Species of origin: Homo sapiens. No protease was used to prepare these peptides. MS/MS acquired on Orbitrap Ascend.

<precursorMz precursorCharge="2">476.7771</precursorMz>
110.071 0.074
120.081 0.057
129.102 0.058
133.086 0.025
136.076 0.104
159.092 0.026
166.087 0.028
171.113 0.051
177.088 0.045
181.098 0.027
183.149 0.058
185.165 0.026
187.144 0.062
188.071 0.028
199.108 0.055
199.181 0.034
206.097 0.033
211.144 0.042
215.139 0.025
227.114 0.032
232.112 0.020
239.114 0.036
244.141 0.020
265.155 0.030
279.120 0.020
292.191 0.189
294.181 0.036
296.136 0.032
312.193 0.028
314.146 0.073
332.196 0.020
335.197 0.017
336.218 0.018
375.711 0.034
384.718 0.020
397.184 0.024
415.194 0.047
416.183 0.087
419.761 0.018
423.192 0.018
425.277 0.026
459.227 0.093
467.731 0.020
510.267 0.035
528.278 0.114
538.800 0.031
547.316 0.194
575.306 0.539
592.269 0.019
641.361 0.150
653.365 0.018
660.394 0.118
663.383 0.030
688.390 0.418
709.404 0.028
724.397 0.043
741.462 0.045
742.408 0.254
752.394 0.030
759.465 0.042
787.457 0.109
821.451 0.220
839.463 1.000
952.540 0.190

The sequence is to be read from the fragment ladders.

The precursor at m/z 476.7771, charge 2+, has a neutral mass of 951.540 Da.

The y series goes from the C-terminus, and its starting value is water plus a proton (19.018):
y2 177.088: +158.070 = perhaps A + S, or G + T (order unknown)
y3 314.146: +137.058 = H
y4 415.194: +101.048 = T
y5 528.278: +113.084 = L/I
y6 641.361: +113.083 = L/I
y7 742.408: +101.047 = T
y8 839.463: +97.055 = P
Remaining mass between the last y ion and MH+: 113.08 = L/I

b-ion ladder, read starting at the N-terminus, from a single proton (1.007):
b2 211.144: +210.137 = perhaps L/I + P (order unknown)
b3 312.193: +101.049 = T
b4 425.277: +113.084 = L/I

Result: LPTLLTH{158.070}, incomplete where a mass is shown. Each L may be isoleucine.

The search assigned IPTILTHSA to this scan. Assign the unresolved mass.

- SA: calculated 158.069, observed 158.070
Peptide mass: 951.539 Da (calculated).

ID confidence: 99%
Ion assignments: 110.071 Imm-H; 171.113 internal-PT-CO; 177.088 y2; 181.098 internal-PT-H2O; 183.149 a2; 187.144 internal-TI-CO; 199.108 internal-PT; 211.144 b2; 215.139 internal-TI; 239.114 internal-TH; 294.181 b3-H2O; 296.136 y3-H2O; 312.193 b3; 314.146 y3; 397.184 y4-H2O; 415.194 y4; 425.277 b4; 510.267 y5-H2O; 528.278 y5; 641.361 y6; 663.383 internal-PTILTH; 724.397 y7-H2O; 742.408 y7; 821.451 y8-H2O; 839.463 y8
Probably mixed in: SRPPHLVF (2+), giving 166.087 y1; 244.141 b2; 265.155 y2; 575.306 b5; 688.390 b6; 709.404 y6; 787.457 b7